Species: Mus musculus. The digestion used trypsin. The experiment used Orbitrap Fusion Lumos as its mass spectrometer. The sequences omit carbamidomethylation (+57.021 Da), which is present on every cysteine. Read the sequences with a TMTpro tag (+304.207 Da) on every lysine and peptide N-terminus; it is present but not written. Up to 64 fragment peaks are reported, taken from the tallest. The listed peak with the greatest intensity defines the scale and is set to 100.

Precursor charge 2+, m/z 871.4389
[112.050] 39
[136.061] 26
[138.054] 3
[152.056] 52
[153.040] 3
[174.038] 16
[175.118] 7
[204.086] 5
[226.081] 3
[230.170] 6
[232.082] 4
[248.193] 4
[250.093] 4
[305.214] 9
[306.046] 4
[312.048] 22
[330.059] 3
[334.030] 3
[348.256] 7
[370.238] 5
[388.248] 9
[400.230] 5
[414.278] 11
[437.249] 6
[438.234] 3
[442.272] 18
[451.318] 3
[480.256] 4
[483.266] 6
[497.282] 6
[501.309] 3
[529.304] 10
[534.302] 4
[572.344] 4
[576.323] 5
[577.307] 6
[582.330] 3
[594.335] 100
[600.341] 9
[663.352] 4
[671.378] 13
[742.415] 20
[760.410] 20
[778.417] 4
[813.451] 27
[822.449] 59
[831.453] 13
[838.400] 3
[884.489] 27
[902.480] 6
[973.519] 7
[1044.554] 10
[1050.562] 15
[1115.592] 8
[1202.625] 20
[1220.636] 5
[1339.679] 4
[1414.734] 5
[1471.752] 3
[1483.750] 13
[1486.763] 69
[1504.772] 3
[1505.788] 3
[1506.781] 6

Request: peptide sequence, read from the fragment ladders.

The neutral mass of the precursor (m/z 871.4389, 2+) is 1740.863 Da.

y series, C-terminal residue first, counted from water plus a proton (19.018):
y1 175.118: +156.100 = R
y? 400.230: +225.112 = a gap that fits P + Q (order open)
y? 497.282: +97.052 = P
y? 594.335: +97.053 = P
Between the last y ion and the whole peptide (MH+): 1147.54 = a gap that this step does not resolve

b ions: N-terminus first, starting mass one proton (1.007):
b1 442.272: +441.265 = H with the terminal +304.21
b2 529.304: +87.032 = S
b3 600.341: +71.037 = A
b4 671.378: +71.037 = A
b5 742.415: +71.037 = A
b6 813.451: +71.036 = A
b7 884.489: +71.038 = A

Joining the ladders at b 884.489 and y 594.335: 264.05 = a gap that this step does not resolve

From these steps alone: HSAAAAA[264.05]PP[225.112]R.

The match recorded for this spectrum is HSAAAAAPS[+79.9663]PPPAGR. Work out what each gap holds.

264.05: PS[+79.9663], 264.051 by calculation
225.112: PAG, 225.111 by calculation
Total: 1740.863 Da calculated, 1740.863 Da from the precursor.

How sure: firm, 99%
Identified fragments:
175.118: y1+
305.214: intact tag
400.230: y4+
414.278: a1+
442.272: b1+
480.256: y5-NH3+
497.282: y5+
501.309: a2+
529.304: b2+
572.344: a3+
577.307: y6-NH3+
582.330: b3-H2O+
594.335: y6+
600.341: b3+
663.352: y7-H3PO4+
671.378: b4+
742.415: b5+
760.410: y8-H3PO4+
813.451: b6+
822.449: precursor-H3PO4++
831.453: y9-H3PO4+
884.489: b7+
902.480: y10-H3PO4+
973.519: y11-H3PO4+
1044.554: y12-H3PO4+
1050.562: b9-H3PO4+
1115.592: y13-H3PO4+
1202.625: y14-H3PO4+